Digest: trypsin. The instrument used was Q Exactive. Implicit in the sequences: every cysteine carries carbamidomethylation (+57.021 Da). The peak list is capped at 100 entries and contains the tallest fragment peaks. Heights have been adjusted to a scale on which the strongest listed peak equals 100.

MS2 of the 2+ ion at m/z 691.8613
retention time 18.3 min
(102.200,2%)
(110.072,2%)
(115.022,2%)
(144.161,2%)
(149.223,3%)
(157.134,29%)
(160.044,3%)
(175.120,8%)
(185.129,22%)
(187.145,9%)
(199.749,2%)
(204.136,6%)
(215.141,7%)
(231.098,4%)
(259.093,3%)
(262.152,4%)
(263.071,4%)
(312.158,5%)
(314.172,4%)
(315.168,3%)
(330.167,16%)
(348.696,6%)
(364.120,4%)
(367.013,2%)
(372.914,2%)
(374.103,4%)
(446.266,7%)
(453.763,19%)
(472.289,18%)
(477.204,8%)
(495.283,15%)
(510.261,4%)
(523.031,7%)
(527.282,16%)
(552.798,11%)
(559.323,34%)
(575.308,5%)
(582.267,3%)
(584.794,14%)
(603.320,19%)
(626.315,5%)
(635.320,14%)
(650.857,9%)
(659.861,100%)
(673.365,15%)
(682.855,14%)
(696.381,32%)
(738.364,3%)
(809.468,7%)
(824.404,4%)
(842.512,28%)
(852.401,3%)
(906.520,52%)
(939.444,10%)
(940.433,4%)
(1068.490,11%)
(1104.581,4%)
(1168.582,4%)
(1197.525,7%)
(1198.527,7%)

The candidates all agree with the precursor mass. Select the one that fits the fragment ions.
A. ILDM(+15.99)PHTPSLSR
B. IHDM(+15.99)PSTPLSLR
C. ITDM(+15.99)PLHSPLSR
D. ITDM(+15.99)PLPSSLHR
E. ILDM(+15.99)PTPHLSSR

C

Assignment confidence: 0.99
Assigned peaks: 110.072 [imm(H)], 175.120 [y1], 187.145 [a2], 215.141 [b2], 262.152 [y2], 263.071 [internal-DM(+15.99)], 312.158 [b3-H2O], 330.167 [b3], 348.696 [y6++], 364.120 [internal-TDM(+15.99)], 453.763 [y8++], 472.289 [y4], 477.204 [b4], 495.283 [y9-CH4SO++], 510.261 [b5-CH4SO], 527.282 [y9++], 552.798 [y10-CH4SO++], 559.323 [y5], 584.794 [y10++], 603.320 [y11-CH4SO++], 626.315 [y11-H2O++], 635.320 [y11++], 659.861 [prec-CH4SO++], 682.855 [prec-H2O++], 696.381 [y6], 809.468 [y7], 824.404 [b7], 906.520 [y8], 1104.581 [y10-CH4SO], 1168.582 [y10]